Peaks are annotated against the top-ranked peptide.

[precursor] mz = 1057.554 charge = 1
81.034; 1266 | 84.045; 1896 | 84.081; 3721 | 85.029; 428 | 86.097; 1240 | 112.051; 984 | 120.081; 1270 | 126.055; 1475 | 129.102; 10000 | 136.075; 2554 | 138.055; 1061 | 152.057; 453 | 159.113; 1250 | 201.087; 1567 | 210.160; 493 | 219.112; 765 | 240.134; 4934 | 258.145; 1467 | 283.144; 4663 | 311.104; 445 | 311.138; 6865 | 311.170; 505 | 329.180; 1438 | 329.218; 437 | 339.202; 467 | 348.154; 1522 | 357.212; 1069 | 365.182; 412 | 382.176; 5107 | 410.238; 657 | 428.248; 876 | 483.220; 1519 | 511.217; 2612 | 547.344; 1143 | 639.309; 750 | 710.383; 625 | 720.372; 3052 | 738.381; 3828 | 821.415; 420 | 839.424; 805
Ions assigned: {"84.045": "imm(E-H2O)", "84.081": "imm(K-NH3)", "86.097": "imm(L/I)", "120.081": "imm(F)", "136.075": "imm(Y)", "201.087": "internal AE", "219.112": "internal FA", "240.134": "internal EK-H2O", "258.145": "internal EK", "283.144": "a2", "311.138": "b2", "311.170": "internal AEK-H2O", "329.180": "internal AEK", "329.218": "internal KVT", "339.202": "internal EKV-H2O", "348.154": "internal FAE", "357.212": "internal EKV", "382.176": "b3", "428.248": "internal AEKV", "483.220": "a4", "511.217": "b4", "547.344": "y5", "639.309": "b5", "710.383": "a6", "720.372": "b6-H2O", "738.381": "b6", "821.415": "b7-H2O", "839.424": "b7"}
Ranked matches:
1. YFAEKVTSL [0.99]
Modifications: none; Bond coverage: 6 of 8; Protein match: Cysteine-rich protein 2 (CRIP2, P52943); Protein positions: 134-142; Observed mass: 1056.547 Da

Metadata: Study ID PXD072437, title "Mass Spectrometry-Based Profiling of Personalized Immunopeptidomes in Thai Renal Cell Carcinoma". Sample source (organism): Homo sapiens. Enzyme field: none; sample not digested. Instrument used: Q Exactive HF.